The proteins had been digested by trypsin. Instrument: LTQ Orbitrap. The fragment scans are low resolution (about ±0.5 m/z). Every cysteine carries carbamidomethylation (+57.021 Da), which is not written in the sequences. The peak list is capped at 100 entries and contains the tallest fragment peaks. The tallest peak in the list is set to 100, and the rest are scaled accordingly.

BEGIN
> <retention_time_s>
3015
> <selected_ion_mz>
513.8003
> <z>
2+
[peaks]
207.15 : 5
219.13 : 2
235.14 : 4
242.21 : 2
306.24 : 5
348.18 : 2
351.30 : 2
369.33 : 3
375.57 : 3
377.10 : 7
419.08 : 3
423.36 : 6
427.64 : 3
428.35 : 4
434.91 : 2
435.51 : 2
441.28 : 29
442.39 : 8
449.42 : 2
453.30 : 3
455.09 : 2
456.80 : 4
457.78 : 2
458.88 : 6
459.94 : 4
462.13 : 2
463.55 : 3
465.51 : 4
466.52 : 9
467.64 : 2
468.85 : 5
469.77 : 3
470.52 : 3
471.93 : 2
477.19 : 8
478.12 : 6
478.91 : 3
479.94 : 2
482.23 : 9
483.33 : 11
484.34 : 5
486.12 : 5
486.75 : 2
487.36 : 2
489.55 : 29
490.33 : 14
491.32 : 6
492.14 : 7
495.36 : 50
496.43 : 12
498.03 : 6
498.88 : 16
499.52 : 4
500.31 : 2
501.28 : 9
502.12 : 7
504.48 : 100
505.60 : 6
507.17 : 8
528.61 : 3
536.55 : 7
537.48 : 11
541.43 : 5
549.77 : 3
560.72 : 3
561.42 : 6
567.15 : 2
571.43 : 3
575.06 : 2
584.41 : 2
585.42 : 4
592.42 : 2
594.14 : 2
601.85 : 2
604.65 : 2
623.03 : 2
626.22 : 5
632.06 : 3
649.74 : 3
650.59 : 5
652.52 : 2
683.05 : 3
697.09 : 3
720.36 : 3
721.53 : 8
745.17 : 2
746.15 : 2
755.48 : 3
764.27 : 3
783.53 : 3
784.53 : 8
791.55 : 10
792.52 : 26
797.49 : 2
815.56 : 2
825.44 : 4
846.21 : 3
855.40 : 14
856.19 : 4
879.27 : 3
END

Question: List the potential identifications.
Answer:
* AYAALAALEK[Label:13C(6)] [very strong]

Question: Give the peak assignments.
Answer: [(207.15, "a2"), (235.14, "b2"), (306.24, "b3"), (466.52, "y4"), (467.64, "y4 iso1"), (504.48, "precursor-18^2+"), (537.48, "y5"), (561.42, "b6"), (721.53, "y7"), (792.52, "y8")]